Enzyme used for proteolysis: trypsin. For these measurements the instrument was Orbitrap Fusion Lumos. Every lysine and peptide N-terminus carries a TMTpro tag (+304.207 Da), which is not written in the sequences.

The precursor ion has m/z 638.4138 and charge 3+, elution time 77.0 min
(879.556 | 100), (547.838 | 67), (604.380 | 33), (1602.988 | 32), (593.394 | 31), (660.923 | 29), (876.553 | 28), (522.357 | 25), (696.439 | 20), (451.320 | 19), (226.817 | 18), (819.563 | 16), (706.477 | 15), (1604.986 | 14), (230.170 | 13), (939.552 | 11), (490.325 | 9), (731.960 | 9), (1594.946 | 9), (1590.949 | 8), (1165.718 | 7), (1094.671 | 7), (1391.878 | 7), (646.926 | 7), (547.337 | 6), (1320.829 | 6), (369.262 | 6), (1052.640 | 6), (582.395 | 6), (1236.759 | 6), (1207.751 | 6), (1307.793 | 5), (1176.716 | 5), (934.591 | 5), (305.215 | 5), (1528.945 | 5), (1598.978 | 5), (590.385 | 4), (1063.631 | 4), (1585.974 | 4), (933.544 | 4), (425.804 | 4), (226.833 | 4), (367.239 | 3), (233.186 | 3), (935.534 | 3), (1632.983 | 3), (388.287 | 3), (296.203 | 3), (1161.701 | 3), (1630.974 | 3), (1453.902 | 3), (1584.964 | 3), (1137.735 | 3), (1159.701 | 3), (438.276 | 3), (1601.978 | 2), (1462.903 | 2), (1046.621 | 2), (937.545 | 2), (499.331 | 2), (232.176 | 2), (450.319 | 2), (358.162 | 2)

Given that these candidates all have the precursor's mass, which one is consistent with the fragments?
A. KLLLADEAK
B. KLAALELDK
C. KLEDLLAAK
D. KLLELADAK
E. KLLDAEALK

Candidate C. Count of matched b and y ions: 10 for A, 7 for B, 21 for C, 10 for D and 7 for E.

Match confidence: secure
Fragment ions: {"b4(2+)": 547.838, "b5(2+)": 604.380, "y3": 593.394, "b6(2+)": 660.923, "y2": 522.357, "b7(2+)": 696.439, "y1": 451.320, "y5": 819.563, "y4": 706.477, "b3(2+)": 490.325, "b8(2+)": 731.960, "b4": 1094.671, "b7": 1391.878, "b6": 1320.829, "b1(2+)": 369.262, "b5": 1207.751, "y8": 1176.716, "y6": 934.591, "whole tag": 305.215, "y7": 1063.631, "b2(2+)": 425.804, "b8": 1462.903, "LED internal": 358.162}